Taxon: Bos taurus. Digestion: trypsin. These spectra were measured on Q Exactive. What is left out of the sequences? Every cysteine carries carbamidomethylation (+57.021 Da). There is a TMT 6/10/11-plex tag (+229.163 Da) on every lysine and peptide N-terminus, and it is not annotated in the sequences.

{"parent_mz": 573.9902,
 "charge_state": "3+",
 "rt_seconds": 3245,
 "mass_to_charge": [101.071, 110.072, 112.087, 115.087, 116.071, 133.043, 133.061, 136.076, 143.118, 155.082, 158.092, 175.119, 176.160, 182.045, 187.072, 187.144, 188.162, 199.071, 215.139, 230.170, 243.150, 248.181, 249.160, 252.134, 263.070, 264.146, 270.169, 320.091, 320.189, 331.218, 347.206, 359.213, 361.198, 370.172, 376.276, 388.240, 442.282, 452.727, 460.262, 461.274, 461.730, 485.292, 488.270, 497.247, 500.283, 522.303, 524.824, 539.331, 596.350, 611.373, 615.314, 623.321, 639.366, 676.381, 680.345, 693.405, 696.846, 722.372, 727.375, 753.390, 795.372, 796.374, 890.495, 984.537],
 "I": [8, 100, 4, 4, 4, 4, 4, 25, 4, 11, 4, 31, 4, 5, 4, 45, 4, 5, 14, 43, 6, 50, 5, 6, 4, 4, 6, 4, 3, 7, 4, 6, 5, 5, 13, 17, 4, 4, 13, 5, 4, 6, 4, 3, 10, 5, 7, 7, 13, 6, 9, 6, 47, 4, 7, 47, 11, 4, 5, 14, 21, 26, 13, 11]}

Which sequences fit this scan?
TGPPGPPGHPGPPGIR, confident

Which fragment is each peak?
- y1, 175.119
- y4, 442.282
- y5, 539.331
- y5(2+), 270.169
- y6, 596.350
- y7, 693.405
- y7(2+), 347.206
- y10, 984.537
- b1, 331.218
- b2, 388.240
- b3, 485.292
- b5, 639.366
- b8, 890.495
- y1-NH3, 158.092
- y5-NH3, 522.303
- y7-NH3, 676.381
- a5, 611.373
- int(GP), 155.082
- int(GPP), 252.134
- imm(H), 110.072
- imm(R-NH3), 112.087
- cleaved tag, 230.170

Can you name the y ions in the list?
y1, y4, y5, y6, y7 and y10.

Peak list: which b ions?
b1, b2, b3, b5 and b8.

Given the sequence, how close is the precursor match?
The deviation from the calculated m/z of 573.9879 is +4.0 ppm.